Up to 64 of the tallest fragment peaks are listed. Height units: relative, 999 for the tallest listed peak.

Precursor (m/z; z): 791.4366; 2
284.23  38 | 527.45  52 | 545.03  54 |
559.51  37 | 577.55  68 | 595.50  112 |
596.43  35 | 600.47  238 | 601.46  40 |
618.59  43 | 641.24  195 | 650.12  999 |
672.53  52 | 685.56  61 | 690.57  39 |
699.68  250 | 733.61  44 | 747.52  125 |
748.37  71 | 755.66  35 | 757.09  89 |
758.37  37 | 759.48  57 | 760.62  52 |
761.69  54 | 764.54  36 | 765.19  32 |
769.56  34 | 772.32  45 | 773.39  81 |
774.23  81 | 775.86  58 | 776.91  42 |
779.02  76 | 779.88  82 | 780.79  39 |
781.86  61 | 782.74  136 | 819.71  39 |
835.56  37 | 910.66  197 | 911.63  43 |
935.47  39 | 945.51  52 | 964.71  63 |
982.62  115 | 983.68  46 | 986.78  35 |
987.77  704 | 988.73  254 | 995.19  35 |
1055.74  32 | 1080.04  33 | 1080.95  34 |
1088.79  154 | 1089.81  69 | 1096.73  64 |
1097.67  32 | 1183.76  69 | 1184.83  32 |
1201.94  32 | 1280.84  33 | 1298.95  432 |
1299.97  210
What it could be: {"SPVPLTPAYEGPVVR": 0.99}
Modifications: none
Mass error: +1.5 ppm
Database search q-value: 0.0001
Annotation: 284.23 b3 | 527.45 y5 | 545.03 y10 2+ | 577.55 b6-H2O | 595.50 b6 | 596.43 b6 iso1 | 641.24 y12-H2O 2+ | 650.12 y12 2+ | 699.68 y13 2+ | 782.74 precursor-H2O 2+ | 819.71 y7 | 987.77 y9 | 988.73 y9 iso1 | 1055.74 b10 | 1088.79 y10 | 1089.81 y10 iso1 | 1183.76 y11-H2O | 1201.94 y11 | 1298.95 y12 | 1299.97 y12 iso1

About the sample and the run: Sampled organism(s): Selaginella moellendorffii. The sample: run type: fraction series; material: green tissue; extract: native protein extract, size exclusion chromatography; fraction: SEC fraction 26. Cleavage enzyme: trypsin. Measurements were performed with Orbitrap Fusion Lumos as the instrument. Fragment m/z values are accurate only to about 0.5.